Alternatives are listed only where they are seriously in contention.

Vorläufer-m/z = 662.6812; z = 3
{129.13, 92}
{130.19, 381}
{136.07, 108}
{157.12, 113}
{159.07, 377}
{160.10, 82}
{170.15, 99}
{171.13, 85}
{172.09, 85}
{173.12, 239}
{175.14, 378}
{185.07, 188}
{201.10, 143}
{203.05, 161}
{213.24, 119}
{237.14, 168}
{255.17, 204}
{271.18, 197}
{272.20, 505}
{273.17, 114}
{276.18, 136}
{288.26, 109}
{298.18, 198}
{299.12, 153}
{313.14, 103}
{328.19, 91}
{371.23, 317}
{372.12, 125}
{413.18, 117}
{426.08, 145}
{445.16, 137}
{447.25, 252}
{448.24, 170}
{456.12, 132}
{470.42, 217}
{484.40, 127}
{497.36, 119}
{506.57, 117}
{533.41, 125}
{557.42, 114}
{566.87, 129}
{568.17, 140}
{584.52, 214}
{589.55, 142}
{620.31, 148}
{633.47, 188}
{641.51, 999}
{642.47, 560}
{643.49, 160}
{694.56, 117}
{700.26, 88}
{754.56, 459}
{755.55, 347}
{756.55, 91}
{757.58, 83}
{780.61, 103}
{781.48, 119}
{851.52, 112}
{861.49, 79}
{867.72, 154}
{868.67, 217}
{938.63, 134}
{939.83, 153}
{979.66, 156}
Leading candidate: DSLETTAGSWALLGNVVPR - 99%
Theoretical neutral mass: 1985.0218 Da; Share of listed intensity explained: 38%; Bonds covered: 10 of 18; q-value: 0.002; Organism: Fusarium oxysporum; Precursor neutral mass: 1985.022 Da; Residues the ladder does not order: D1-S2, L3-E4, T5-W10, P18-R19
Peak annotations: 641.51 y6, 272.20 y2, 754.56 y7, 175.14 y1 or a2, 159.07 immonium W, 371.23 y3, 470.42 y4, 584.52 y5, 298.18 b3-H2O, 185.07 b2-H2O, 203.05 b2, 867.72 y8, 445.16 b4, 938.63 y9, 288.26 a3

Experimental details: Taxonomy: Fusarium oxysporum f. sp. lycopersici 4287. Conditions of this sample: strain: 4287; extract: secreted proteins, 3 kDa cutoff concentrate, in-gel trypsin digest. Enzyme: trypsin. Acquisition was done on LTQ Orbitrap Elite. Fragment m/z values are accurate only to about 0.5.